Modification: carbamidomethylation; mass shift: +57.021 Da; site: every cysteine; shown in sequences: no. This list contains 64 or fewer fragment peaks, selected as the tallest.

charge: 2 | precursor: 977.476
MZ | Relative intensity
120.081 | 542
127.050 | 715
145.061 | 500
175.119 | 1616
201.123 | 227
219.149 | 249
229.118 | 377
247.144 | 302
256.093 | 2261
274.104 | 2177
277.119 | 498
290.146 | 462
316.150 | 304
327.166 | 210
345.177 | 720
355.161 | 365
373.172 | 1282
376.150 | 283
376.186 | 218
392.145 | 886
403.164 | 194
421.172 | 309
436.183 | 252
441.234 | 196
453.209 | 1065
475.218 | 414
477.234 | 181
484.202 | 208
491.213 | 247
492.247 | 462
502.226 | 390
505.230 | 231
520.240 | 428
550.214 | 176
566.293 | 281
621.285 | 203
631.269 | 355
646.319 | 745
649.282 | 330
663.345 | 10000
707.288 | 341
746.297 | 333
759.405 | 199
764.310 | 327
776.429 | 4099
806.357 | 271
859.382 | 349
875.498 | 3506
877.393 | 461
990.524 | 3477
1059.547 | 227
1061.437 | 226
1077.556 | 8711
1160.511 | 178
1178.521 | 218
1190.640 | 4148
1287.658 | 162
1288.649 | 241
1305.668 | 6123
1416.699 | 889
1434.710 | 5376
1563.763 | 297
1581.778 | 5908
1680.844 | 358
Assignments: 175.119 y1 +R, 290.146 y2 +D, 453.209 y3 +Y, 566.293 y4 +I, 663.345 y5 +P, 776.429 y6 +L, 875.498 y7 +V, 990.524 y8 +D, 1077.556 y9 +S, 1190.640 y10 +L, 1305.668 y11 +D, 1434.710 y12 +E, 1581.778 y13 +F, 1680.844 y14 +V, 145.061 b2 +GS, 274.104 b3 +E, 373.172 b4 +V, 520.240 b5 +F, 649.282 b6 +E, 764.310 b7 +D, 877.393 b8 +L, 1178.521 b11 +SDV, 436.183 y3-NH3, 646.319 y5-NH3, 759.405 y6-NH3, 1059.547 y9-H2O, 1287.658 y11-H2O, 1288.649 y11-NH3, 1416.699 y12-H2O, 1563.763 y13-H2O, 127.050 b2-H2O, 256.093 b3-H2O, 355.161 b4-H2O, 502.226 b5-H2O, 631.269 b6-H2O, 746.297 b7-H2O, 859.382 b8-H2O, 1061.437 b10-H2O, 1160.511 b11-H2O, 345.177 a4, 492.247 a5, 621.285 a6, 201.123 int. LS, 219.149 int. VF-CO, 229.118 int. EV, 247.144 int. VF, 277.119 int. FE, 316.150 int. SEV, 376.186 int. EVF, 392.145 int. FED, 491.213 int. VFED, 505.230 int. EVFE, 120.081 F immonium
Sequences that fit:
1) GSEVFEDLSDVLPIYDR [almost certain, 99%]
Modifications: none; Elemental formula: C87H132N20O31; Share of listed intensity explained: 96%; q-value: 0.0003; Order not fixed by the main ion series: G1-S2

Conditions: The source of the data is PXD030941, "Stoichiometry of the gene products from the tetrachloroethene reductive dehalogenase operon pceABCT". Enzyme used for proteolysis: trypsin. Which instrument? Orbitrap Exploris 480.